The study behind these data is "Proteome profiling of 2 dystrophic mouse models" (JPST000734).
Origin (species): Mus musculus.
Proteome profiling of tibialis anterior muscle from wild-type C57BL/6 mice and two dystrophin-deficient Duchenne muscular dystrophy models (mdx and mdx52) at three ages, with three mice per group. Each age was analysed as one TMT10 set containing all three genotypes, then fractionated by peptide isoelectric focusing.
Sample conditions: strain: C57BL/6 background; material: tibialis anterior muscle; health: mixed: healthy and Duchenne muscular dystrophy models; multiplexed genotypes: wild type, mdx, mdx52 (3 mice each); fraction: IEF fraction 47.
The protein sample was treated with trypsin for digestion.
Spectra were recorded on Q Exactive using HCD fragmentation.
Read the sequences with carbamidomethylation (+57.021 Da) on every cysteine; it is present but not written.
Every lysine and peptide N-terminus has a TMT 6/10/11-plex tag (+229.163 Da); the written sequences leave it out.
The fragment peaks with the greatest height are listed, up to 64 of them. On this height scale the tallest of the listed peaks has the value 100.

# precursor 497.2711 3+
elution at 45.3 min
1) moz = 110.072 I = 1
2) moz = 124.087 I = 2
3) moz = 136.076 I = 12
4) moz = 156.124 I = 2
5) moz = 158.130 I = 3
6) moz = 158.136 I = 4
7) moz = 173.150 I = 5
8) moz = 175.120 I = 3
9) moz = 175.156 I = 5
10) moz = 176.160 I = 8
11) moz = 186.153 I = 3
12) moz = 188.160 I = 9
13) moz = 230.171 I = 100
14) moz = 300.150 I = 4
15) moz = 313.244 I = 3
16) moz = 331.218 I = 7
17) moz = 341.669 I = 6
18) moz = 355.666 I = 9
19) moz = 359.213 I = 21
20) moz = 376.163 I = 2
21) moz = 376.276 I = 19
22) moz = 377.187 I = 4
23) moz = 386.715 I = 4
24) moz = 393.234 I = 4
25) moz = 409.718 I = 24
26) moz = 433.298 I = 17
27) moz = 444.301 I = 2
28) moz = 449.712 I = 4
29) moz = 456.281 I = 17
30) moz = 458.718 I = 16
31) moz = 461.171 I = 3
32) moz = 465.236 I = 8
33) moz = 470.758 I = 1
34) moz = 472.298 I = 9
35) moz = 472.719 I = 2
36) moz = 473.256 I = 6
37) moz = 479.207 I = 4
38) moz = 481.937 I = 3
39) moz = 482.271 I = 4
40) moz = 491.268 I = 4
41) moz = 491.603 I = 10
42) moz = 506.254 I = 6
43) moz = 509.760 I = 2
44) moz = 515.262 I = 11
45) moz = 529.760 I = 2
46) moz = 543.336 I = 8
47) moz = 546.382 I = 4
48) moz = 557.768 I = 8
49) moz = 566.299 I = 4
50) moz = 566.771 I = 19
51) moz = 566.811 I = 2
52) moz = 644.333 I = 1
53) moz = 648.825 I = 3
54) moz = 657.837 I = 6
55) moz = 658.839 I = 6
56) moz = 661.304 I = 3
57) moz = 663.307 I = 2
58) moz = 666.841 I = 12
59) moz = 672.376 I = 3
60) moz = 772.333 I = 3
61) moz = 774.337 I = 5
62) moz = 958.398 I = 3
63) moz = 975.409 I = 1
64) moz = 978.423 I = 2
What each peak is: no ion series assigned
Leading candidate: unassigned